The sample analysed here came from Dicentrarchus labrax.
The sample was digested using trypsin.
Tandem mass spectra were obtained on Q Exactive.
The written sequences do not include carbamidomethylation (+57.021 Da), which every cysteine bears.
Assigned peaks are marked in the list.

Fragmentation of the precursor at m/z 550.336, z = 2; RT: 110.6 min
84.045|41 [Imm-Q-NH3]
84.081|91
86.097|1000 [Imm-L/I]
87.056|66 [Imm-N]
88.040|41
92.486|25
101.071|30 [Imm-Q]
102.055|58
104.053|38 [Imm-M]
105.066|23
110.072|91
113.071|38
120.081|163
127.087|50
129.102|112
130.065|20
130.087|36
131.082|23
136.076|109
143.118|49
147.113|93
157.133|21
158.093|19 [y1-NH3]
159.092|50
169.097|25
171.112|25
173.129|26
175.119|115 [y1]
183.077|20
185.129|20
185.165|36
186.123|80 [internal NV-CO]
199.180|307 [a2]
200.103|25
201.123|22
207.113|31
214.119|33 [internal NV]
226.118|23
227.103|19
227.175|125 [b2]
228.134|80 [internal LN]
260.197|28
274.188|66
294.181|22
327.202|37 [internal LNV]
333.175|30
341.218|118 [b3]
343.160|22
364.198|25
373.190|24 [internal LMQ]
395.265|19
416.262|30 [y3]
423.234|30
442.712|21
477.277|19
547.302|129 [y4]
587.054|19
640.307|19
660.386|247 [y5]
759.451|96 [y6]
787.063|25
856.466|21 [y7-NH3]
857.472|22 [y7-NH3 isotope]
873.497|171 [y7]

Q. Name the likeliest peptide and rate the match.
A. LLNVLMQLR
Certainty: firm, 99%

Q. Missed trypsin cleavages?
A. Zero.

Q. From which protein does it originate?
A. SWI/SNF-related matrix-associated actin-dependent regulator of chromatin subfamily A member 5 (smarca5, A0A8C4H8Y5), residues 435 to 443.